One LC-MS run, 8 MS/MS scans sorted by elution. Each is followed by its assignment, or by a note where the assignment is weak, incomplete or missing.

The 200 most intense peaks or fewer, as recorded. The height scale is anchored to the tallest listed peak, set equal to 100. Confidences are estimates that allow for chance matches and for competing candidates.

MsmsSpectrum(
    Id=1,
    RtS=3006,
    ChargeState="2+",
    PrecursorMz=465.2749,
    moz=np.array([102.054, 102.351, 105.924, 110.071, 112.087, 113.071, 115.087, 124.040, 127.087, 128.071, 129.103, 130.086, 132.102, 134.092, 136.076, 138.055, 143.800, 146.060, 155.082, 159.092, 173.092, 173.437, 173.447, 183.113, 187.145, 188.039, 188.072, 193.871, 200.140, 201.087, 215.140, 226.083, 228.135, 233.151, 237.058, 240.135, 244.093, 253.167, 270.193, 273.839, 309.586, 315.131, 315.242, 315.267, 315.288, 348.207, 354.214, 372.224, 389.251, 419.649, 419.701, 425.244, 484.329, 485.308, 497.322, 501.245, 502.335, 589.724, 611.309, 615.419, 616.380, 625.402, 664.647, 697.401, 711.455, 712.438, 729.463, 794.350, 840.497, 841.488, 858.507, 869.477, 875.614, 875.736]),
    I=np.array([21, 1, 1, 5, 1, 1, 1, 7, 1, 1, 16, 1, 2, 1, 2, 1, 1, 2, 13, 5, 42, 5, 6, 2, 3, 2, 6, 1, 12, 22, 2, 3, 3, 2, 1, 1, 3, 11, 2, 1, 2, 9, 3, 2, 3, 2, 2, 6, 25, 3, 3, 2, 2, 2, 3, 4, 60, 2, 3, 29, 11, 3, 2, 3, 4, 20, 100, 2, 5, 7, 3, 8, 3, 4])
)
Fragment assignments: 102.05 (E immonium) | 112.09 (R-NH3 immonium) | 132.10 (y1) | 173.09 (a2) | 200.14 (internal NL-CO) | 201.09 (b2) | 215.14 (y2-H2O) | 226.08 (internal EN-H2O) | 228.14 (internal NL) | 233.15 (y2) | 244.09 (internal EN) | 270.19 (internal LR) | 315.13 (b3) | 372.22 (y3-NH3) | 389.25 (y3) | 484.33 (y4-H2O) | 485.31 (y4-NH3) | 497.32 (internal NLLR) | 502.34 (y4) | 615.42 (y5) | 697.40 (b6) | 711.46 (y6-H2O) | 712.44 (y6-NH3) | 729.46 (y6) | 840.50 (y7-H2O) | 858.51 (y7)
Rank 1: AENLLRTI
Estimated probability: 0.99
Theoretical neutral mass: 928.5342 Da; Protein match: Inositol-3-phosphate synthase 1 (ISYNA1, Q9NPH2); Location: 245-252; Neutral mass: 928.535 Da; Residues the ladder does not order: none

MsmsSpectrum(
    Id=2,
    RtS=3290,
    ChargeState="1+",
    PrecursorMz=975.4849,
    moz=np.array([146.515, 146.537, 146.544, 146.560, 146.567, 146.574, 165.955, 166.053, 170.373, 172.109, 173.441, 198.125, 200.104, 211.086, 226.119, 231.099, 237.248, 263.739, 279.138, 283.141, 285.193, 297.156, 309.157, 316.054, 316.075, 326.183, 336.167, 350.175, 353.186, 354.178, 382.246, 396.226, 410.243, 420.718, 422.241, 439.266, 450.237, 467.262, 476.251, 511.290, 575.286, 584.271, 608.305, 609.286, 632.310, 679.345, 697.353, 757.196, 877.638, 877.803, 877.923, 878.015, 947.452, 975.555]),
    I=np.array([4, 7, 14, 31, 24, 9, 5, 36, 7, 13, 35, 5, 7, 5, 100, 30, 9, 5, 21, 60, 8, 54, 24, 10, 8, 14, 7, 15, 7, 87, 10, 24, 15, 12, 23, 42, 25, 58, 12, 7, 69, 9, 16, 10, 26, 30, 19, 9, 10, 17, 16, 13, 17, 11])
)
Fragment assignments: 166.05 (y1) | 231.10 (b2) | 279.14 (y2) | 283.14 (internal GPQ) | 297.16 (internal PQA) | 350.18 (y3) | 354.18 (internal GPQA) | 396.23 (internal IGPQ) | 410.24 (internal PQAL) | 511.29 (y5-CH4SO) | 575.29 (y5) | 608.31 (b6-H2O) | 609.29 (b6-NH3) | 632.31 (y6) | 679.35 (b7-H2O) | 697.35 (b7)
Rank 1: TEIGPQALM(+15.99)
Estimated probability: 0.98
Theoretical neutral mass: 974.4743 Da; Protein match: Zinc finger SWIM domain-containing protein 4 (ZSWIM4, Q9H7M6); Location: 701-709; Neutral mass: 974.478 Da; Residues the ladder does not order: T1-E2, P5-Q6

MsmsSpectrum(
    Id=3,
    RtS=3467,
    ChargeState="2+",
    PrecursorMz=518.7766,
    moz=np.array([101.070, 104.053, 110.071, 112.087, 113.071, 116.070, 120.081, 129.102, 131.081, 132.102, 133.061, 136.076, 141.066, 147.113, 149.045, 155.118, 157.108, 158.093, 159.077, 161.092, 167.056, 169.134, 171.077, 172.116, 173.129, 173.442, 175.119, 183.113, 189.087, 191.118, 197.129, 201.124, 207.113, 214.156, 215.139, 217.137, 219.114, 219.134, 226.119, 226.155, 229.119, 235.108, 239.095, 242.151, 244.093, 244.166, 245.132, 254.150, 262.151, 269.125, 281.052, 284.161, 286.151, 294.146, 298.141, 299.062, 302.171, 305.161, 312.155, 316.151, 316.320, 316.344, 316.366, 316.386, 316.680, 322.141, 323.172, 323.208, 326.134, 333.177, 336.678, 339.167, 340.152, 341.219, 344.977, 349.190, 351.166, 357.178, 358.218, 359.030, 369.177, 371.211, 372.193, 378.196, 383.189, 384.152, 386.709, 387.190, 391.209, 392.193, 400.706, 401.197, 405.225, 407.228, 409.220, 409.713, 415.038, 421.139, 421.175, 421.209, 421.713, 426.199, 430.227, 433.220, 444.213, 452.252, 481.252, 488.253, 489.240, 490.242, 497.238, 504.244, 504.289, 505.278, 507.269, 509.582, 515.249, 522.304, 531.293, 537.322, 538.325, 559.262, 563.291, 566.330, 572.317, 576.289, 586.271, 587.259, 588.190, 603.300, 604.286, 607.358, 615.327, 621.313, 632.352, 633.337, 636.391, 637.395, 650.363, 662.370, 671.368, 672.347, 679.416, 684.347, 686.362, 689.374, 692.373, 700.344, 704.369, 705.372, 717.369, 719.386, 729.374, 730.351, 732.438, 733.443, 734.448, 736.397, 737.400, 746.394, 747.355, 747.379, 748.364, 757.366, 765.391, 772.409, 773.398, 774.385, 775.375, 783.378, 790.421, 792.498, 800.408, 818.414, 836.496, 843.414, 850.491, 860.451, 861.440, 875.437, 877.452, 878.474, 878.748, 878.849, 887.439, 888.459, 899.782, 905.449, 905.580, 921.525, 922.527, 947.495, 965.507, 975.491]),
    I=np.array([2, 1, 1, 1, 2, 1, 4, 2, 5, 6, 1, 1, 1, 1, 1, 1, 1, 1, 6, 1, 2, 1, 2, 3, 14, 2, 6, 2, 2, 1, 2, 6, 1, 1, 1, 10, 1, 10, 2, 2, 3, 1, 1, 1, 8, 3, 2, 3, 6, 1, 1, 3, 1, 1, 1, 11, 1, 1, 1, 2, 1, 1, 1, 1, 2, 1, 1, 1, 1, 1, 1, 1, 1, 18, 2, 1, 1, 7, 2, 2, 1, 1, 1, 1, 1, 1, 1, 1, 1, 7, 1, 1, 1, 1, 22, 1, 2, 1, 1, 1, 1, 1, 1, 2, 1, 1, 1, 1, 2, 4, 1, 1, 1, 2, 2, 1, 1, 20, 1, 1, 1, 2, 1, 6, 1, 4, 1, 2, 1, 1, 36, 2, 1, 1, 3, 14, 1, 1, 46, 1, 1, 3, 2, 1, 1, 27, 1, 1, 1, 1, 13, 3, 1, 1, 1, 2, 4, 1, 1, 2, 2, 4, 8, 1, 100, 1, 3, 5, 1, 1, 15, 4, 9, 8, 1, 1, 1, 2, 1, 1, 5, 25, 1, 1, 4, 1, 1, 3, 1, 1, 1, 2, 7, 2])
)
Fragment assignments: 101.07 (Q immonium) | 112.09 (R-NH3 immonium) | 120.08 (F immonium) | 131.08 (a2) | 141.07 (b2-H2O) | 157.11 (y1-H2O) | 158.09 (y1-NH3) | 159.08 (b2) | 173.13 (internal SI-CO) | 175.12 (y1) | 183.11 (internal SI-H2O) | 201.12 (internal SI) | 207.11 (internal FS-CO) | 214.16 (internal QI-CO) | 229.12 (internal ID) | 235.11 (internal FS) | 242.15 (internal QI) | 244.09 (internal DQ) | 244.17 (a3) | 254.15 (b3-H2O) | 262.15 (y2) | 298.14 (internal SID-H2O) | 316.15 (internal SID) | 316.68 (y5-H2O^2+) | 357.18 (internal IDQ) | 369.18 (b4-H2O) | 387.19 (b4) | 391.21 (y3-H2O) | 392.19 (y3-NH3) | 409.22 (y3) | 444.21 (internal SIDQ) | 497.24 (b5-H2O) | 504.24 (internal DQIF) | 504.29 (y4-H2O) | 505.28 (y4-NH3) | 515.25 (b5) | 522.30 (y4) | 632.35 (y5-H2O) | 633.34 (y5-NH3) | 650.36 (y5) | 747.38 (y6-H2O) | 748.36 (y6-NH3) | 765.39 (y6) | 861.44 (y7-NH3) | 878.47 (y7) | 947.50 (y8-H2O) | 965.51 (y8)
Rank 1: ASIDQIFSR
Estimated probability: 0.99
Theoretical neutral mass: 1035.5349 Da; Protein match: Golgi SNAP receptor complex member 2 (GOSR2, O14653); Location: 39-47; Neutral mass: 1035.539 Da; Residues the ladder does not order: none

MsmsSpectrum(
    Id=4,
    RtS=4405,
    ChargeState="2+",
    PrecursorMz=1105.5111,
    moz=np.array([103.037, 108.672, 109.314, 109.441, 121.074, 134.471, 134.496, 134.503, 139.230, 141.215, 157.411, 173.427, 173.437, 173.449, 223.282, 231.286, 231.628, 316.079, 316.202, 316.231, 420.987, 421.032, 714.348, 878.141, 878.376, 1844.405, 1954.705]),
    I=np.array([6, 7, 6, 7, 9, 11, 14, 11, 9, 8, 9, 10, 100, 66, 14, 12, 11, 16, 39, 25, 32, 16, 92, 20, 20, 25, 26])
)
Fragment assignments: no ion series assigned
Rank 1: unidentified
Neutral mass: 2209.008 Da

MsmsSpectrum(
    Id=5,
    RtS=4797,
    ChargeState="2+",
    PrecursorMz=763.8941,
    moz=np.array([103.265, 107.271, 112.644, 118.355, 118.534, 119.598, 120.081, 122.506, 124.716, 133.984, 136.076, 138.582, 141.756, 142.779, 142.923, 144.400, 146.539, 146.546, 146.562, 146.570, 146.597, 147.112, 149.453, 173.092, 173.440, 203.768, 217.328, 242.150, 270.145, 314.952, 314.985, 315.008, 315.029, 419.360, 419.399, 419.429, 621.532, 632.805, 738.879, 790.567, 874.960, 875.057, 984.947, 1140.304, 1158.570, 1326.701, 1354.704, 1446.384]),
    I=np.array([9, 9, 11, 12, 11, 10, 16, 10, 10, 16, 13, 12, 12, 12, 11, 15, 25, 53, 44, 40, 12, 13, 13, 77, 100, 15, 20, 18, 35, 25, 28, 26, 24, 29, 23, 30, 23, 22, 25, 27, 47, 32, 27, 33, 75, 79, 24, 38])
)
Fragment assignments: no ion series assigned
Rank 1: not identified
Neutral mass: 1525.774 Da

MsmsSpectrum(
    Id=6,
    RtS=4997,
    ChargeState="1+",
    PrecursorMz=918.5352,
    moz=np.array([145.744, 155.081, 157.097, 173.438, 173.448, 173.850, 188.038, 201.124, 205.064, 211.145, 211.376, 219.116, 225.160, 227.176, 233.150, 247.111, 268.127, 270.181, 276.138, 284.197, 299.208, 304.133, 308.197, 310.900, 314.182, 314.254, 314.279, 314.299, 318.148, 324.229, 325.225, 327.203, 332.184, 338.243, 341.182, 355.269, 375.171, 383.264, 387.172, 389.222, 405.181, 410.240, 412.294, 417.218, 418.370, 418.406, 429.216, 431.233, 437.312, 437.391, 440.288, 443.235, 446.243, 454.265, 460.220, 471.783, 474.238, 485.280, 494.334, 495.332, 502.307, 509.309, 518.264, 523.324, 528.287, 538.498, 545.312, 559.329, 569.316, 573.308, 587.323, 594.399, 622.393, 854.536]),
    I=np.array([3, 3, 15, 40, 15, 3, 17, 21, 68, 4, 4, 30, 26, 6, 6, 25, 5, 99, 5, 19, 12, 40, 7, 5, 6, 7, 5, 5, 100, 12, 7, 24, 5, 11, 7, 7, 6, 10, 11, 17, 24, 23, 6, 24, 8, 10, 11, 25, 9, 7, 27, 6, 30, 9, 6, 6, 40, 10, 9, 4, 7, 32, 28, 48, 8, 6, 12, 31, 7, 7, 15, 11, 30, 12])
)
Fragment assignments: 157.10 (b2) | 233.15 (y2) | 270.18 (b3) | 355.27 (a4) | 383.26 (b4) | 412.29 (a5) | 440.29 (b5) | 518.26 (y5-H2O) | 523.32 (b6-CH4SO) | 559.33 (a6) | 569.32 (b6-H2O) | 587.32 (b6) | 622.39 (b7-CH4SO) | 854.54 (p-CH4SO)
Rank 1: GVILGM(+15.99)VTL
Estimated probability: 0.95
Theoretical neutral mass: 917.5256 Da; Protein match: Cystathionine beta-synthase (CBS, P35520); Location: 453-461; Neutral mass: 917.528 Da; Residues the ladder does not order: G1-V2, T8-L9

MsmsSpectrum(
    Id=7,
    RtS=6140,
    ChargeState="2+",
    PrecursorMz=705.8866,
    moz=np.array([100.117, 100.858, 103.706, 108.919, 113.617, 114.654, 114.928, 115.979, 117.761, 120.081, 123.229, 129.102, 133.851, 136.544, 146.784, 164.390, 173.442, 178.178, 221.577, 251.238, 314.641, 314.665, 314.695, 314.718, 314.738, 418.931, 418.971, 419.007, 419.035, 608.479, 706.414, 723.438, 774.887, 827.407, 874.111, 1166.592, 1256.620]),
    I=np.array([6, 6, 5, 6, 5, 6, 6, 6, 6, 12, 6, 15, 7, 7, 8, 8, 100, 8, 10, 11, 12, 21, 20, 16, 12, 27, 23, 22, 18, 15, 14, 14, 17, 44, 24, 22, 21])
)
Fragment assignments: no ion series assigned
Rank 1: no reliable match
Neutral mass: 1409.759 Da

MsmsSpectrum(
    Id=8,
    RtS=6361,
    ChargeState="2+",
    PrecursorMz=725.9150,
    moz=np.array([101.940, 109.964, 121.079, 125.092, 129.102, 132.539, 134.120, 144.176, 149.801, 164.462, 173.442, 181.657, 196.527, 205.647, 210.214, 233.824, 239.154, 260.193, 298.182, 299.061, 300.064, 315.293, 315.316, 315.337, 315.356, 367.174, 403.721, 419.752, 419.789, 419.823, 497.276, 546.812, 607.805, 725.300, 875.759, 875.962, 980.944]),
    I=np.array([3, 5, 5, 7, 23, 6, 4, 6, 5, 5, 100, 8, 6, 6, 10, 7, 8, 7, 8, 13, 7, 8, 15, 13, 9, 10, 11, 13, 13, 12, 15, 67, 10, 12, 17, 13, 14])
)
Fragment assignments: no ion series assigned
Rank 1: unassigned
Neutral mass: 1449.815 Da

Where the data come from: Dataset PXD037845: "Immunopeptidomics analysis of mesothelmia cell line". Taxon: Homo sapiens. Take into account that no protease digestion was applied to these peptides. Run on Orbitrap Fusion.